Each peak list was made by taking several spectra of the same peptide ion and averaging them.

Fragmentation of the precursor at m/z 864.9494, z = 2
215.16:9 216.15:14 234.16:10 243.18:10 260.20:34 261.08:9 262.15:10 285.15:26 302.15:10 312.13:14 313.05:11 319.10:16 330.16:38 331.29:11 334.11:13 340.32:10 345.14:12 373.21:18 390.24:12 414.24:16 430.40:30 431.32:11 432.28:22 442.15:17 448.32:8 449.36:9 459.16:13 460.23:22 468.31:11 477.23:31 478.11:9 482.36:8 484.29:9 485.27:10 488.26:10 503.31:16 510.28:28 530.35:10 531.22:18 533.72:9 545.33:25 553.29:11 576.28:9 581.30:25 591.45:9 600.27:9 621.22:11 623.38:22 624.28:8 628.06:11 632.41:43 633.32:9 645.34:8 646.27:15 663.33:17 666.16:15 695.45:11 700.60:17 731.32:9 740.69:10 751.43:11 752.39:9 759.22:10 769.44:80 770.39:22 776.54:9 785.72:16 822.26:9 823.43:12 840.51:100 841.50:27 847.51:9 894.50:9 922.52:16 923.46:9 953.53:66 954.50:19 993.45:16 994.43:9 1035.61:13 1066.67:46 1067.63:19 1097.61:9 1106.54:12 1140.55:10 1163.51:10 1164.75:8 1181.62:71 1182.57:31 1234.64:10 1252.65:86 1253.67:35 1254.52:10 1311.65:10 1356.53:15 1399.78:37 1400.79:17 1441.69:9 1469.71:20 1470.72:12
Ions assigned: 216.15 [b3], 243.18 [y2-17], 260.20 [y2], 302.15 [a4], 312.13 [b4-18], 330.16 [b4], 373.21 [y3], 430.40 [y4], 431.32 [y4 M+1], 459.16 [b5-18], 460.23 [b5-17], 477.23 [b5], 478.11 [b5 M+1], 530.35 [b6-18], 531.22 [b6-17], 545.33 [y5], 591.45 [y11^2+], 632.41 [y6], 633.32 [y6 M+1], 645.34 [b7-18], 646.27 [b7-17], 663.33 [b7], 700.60 [y13^2+], 751.43 [y7-18], 769.44 [y7], 770.39 [y7 M+1], 823.43 [y8-17], 840.51 [y8], 841.50 [y8 M+1], 953.53 [y9], 954.50 [y9 M+1], 1066.67 [y10], 1067.63 [y10 M+1], 1097.61 [b11], 1181.62 [y11], 1182.57 [y11 M+1], 1252.65 [y12], 1253.67 [y12 M+1], 1399.78 [y13], 1400.79 [y13 M+1], 1469.71 [b15], 1470.72 [b15 M+1]
Likeliest peptide: SAGNFADLLAHSDGLIK, 99%
Cleavages seen: 13 of 16; Source protein: Glutaredoxin 2 (grxB, P0AC59); Protein positions: 129-145; Organism: Escherichia coli

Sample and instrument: organism=Escherichia coli. Spectra were acquired by HCD fragmentation. The fragment scans are low resolution (about ±0.5 m/z).